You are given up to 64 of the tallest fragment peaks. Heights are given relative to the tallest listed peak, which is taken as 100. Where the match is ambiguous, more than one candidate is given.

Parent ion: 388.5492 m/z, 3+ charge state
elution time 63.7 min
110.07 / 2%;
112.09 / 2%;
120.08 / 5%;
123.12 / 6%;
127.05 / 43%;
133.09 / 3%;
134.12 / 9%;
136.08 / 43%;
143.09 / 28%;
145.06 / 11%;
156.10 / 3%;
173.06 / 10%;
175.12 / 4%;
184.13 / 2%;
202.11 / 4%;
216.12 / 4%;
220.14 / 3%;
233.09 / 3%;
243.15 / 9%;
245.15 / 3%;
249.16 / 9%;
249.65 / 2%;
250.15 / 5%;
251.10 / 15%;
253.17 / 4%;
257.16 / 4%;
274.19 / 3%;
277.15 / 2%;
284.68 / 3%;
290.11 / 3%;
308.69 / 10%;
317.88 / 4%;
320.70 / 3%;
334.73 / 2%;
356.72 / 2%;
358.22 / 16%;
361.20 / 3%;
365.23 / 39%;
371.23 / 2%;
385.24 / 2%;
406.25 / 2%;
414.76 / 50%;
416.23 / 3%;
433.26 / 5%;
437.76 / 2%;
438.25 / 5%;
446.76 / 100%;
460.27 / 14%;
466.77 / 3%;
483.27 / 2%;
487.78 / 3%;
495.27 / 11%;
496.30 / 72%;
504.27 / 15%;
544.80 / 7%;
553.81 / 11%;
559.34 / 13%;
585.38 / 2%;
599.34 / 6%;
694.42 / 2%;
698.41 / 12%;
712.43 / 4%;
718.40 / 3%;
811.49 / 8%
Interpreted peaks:
y2+	274.19
y3+	460.27
y4+	559.34
y5++	358.22
y6++	414.76
y7++	496.30
y8++	553.81
b2+	173.06
y2-NH3+	257.16
y5-NH3+	698.41
y6-NH3+	811.49
y6-NH3++	406.25
y7-NH3++	487.78
y8-H2O++	544.80
a2+	145.06
YL-CO internal	249.16
YL internal	277.15
YLR internal	433.26
imm(R-NH3)	112.09
imm(Y)	136.08
Proposed sequence: GDYLRVWRV (prob. 99%)
Chemical formula: C54H82N16O13
Mass error: +0.9 ppm
Intensity explained: 43%
Cleavages seen: 7 of 8
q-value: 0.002
Protein: DDB1- and CUL4-associated factor 7 (DCAF7, P61962)
Location: 92-100
Measured neutral mass: 1162.626 Da
Stretches of unproven order: R8-V9

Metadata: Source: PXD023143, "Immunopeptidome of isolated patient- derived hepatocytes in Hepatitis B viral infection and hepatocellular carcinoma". Sample origin: Homo sapiens. Conditions of this sample: extract: HLA-I bound peptides (immunoprecipitation). These peptides were analyzed without prior protease digestion. Note that the data were acquired on Orbitrap Fusion Lumos with HCD fragmentation.